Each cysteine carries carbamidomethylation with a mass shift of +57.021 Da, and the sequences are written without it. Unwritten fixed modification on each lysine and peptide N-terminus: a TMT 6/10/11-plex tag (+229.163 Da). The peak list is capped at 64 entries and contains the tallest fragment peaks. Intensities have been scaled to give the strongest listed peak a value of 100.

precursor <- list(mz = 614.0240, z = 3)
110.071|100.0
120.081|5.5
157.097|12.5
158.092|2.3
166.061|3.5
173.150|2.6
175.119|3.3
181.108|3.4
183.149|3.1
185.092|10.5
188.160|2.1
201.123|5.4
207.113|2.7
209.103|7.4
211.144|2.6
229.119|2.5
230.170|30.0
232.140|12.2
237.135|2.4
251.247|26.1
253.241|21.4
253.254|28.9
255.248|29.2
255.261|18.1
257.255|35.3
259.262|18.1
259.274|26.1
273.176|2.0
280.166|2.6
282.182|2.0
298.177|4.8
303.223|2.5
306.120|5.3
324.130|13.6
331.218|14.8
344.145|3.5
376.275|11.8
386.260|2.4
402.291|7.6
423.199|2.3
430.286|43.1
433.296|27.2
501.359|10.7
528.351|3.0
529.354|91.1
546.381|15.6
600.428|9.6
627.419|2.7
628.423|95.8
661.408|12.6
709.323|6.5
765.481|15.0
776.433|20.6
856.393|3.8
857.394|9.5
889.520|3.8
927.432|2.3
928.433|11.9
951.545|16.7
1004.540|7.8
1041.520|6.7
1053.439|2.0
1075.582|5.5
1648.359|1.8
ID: TVVVHADIDDLGK (confident, 99%)
PTMs: only the fixed ones
Precursor mass error: -0.3 ppm
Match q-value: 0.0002
Order taken from the database: none
Ions assigned: y(1) (376.275), y(2) (433.296), y(3) (546.381), y(4) (661.408), y(5) (776.433), y(6) (889.520), y(7) (1004.540), y(8) (1075.582), b(1) (331.218), b(2) (430.286), b(3) (529.354), b(4) (628.423), b(5) (765.481), b(7) (951.545), a(1) (303.223), a(2) (402.291), a(3) (501.359), a(4) (600.428), int HA-28 (181.108), int DI-28 (201.123), int HA (209.103), int DI (229.119), int VH (237.135), int HAD (324.130), int DID (344.145), int VHAD (423.199), imm(H) (110.071), cleaved tag (230.170)

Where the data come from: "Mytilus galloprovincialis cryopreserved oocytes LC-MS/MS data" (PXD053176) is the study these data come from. Sample source (organism): Mytilus galloprovincialis. The sample: material: oocytes; multiplexed conditions: seawater control, DMSO 1.5 M, ethylene glycol 1.5 M, each cryoprotectant with flash freezing or monitored slow freezing; fraction: 3. Proteins were proteolysed with trypsin. The data come from LTQ Orbitrap Elite.